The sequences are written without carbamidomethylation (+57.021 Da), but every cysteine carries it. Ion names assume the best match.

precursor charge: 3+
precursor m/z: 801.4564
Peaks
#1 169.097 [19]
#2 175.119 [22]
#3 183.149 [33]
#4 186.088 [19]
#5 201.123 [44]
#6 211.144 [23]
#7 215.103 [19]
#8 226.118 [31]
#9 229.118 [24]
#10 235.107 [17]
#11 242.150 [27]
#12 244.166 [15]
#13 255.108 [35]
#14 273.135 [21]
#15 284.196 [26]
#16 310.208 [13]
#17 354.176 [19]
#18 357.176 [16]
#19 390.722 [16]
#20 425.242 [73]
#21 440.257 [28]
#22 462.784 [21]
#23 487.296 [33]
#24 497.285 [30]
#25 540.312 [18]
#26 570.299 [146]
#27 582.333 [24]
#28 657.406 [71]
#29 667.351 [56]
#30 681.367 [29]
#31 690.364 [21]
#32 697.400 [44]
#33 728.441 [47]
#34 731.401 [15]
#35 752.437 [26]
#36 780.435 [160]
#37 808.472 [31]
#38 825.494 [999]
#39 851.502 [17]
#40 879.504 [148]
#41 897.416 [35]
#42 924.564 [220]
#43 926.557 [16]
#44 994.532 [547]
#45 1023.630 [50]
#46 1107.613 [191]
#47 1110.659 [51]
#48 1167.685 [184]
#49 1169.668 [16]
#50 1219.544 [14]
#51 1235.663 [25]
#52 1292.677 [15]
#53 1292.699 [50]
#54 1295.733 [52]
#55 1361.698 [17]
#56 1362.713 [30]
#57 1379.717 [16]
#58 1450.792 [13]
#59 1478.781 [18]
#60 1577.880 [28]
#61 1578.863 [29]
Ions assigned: 244.166 (y(2) +PK); 487.296 (y(4) +SR); 657.406 (y(6) +GI); 728.441 (y(7) +A); 825.494 (y(8) +P); 924.564 (y(9) +V); 462.784 (y(9)(2+)); 1023.630 (y(10) +V); 1110.659 (y(11) +S); 1167.685 (y(12) +G); 1295.733 (y(13) +Q); 570.299 (b(6)); 667.351 (b(7) +P); 780.435 (b(8) +I); 390.722 (b(8)(2+)); 879.504 (b(9) +V); 440.257 (b(9)(2+)); 994.532 (b(10) +D); 1107.613 (b(11) +I); 1235.663 (b(12) +Q); 1292.699 (b(13) +G); 1379.717 (b(14) +S); 690.364 (b(14)(2+)); 1478.781 (b(15) +V); 1577.880 (b(16) +V); 808.472 (y(8)-NH3); 1361.698 (b(14)-H2O); 1362.713 (b(14)-NH3); 681.367 (b(14)-H2O(2+)); 752.437 (a(8)); 1450.792 (a(15)); 169.097 (internal AP); 183.149 (internal PI-CO); 186.088 (internal QG); 201.123 (internal IS); 211.144 (internal PI); 215.103 (internal VD); 226.118 (internal GAP); 229.118 (internal DI); 242.150 (internal IQ); 357.176 (internal DIQ); 425.242 (internal PIVD); 582.333 (internal PAGISR)
Shortlist:
  RPSTGAPIVDIQGSVVPAGISRPK, probability 0.99
Elemental formula: C105H180N32O32
Mass error: +1.3 ppm
Matched intensity: 90%
Cleavages seen: 15 of 23
Neutral mass: 2401.347 Da

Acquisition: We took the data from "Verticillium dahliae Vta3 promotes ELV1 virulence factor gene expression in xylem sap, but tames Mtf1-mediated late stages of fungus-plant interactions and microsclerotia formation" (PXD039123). The material is from Verticillium dahliae JR2. Mycelium grown 5 days in potato dextrose medium; protein extraction, GFP-Trap agarose pull-down, chloroform-methanol extraction, trypsin digest with RapiGest, StageTip cleanup; nanoLC-MS/MS on Q Exactive HF (HCD), MaxQuant/Perseus label-free analysis. Sample conditions: strain: JR2; material: mycelium; medium: potato dextrose medium; time: 5 days growth; extract: GFP-Trap pull-down eluate. The sample was digested using trypsin. Measured on Q Exactive HF. The peak lists were processed by MaxQuant, which moves fragments of known charge to their 1+ m/z.